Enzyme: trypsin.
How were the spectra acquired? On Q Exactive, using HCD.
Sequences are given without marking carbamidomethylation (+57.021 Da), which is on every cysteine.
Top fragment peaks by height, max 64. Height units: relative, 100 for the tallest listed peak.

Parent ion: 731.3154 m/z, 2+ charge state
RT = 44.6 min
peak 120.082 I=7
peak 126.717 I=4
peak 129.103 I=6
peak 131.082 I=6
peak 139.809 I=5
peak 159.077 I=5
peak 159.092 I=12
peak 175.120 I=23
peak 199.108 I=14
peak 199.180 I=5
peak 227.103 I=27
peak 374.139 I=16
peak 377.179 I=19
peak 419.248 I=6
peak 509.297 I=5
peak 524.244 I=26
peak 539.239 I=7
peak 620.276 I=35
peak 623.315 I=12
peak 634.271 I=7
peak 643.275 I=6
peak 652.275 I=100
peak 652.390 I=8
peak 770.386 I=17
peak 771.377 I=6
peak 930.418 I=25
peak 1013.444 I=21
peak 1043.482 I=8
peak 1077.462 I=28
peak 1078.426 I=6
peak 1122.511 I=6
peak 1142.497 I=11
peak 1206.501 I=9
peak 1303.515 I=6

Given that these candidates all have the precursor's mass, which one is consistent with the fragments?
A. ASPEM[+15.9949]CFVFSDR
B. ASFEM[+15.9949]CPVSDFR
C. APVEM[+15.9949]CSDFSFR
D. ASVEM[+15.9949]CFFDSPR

Best fit: A

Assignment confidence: near certain
Fragment assignments: [(652.275, "y(10)++"), (620.276, "y(10)-CH4SO++"), (1077.462, "y(8)"), (227.103, "internal-PE"), (524.244, "y(4)"), (930.418, "y(7)"), (175.120, "y(1)"), (377.179, "y(3)"), (770.386, "y(6)"), (374.139, "internal-PEM[+15.9949]"), (199.108, "internal-PE-CO"), (623.315, "y(5)"), (1142.497, "y(9)-CH4SO"), (1206.501, "y(9)"), (120.082, "immonium F"), (643.275, "y(10)-H2O++"), (131.082, "a(2)"), (159.077, "b(2)")]